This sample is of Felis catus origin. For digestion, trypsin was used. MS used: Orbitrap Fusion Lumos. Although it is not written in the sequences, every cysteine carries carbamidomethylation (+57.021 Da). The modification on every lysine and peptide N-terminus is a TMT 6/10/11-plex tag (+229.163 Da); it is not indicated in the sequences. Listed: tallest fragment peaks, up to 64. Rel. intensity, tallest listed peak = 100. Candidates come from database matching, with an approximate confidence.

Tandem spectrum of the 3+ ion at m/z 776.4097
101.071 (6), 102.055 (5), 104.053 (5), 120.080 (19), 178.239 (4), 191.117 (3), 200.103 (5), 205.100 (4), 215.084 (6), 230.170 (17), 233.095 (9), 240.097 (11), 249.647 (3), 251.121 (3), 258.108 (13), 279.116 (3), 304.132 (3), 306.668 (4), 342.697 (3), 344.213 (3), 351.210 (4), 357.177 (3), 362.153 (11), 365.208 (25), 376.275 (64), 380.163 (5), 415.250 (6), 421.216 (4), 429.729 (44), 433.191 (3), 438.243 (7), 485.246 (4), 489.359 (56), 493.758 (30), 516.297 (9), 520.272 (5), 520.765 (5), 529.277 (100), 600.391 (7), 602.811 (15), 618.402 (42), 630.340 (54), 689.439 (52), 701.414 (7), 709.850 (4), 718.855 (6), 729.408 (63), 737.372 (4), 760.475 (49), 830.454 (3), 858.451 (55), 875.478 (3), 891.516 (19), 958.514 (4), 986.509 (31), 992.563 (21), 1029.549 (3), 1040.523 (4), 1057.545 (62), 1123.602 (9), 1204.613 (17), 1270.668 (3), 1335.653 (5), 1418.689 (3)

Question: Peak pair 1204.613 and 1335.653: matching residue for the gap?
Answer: Here the gap is 131.040, a match for methionine (M) with its residue mass of 131.040.

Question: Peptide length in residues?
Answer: Length: 17 residues.

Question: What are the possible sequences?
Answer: NATNVEQAFMTMAAEIK [99%]

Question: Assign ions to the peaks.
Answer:
101.071	immonium Q
102.055	immonium E
104.053	immonium M
120.080	immonium F
200.103	QA internal
205.100	MT-CO internal
215.084	MT-H2O internal
230.170	tag ion
233.095	MT internal
240.097	EQ-H2O internal
251.121	FM-CO internal
258.108	EQ internal
279.116	FM internal
304.132	TMA internal
344.213	b1
357.177	VEQ internal
362.153	FMT-H2O internal
376.275	y1
380.163	FMT internal
415.250	b2
489.359	y2
516.297	b3
600.391	y3-H2O
618.402	y3
630.340	b4
689.439	y4
701.414	a5
729.408	b5
760.475	y5
830.454	a6
858.451	b6
891.516	y6
958.514	a7
986.509	b7
992.563	y7
1029.549	a8
1040.523	b8-NH3
1057.545	b8
1123.602	y8
1204.613	b9
1270.668	y9
1335.653	b10
1418.689	b11-H2O

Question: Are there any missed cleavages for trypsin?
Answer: None.

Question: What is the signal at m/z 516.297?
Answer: m/z 516.297 is labelled b3, which refers to the first 3 residues (NAT), charge 1+.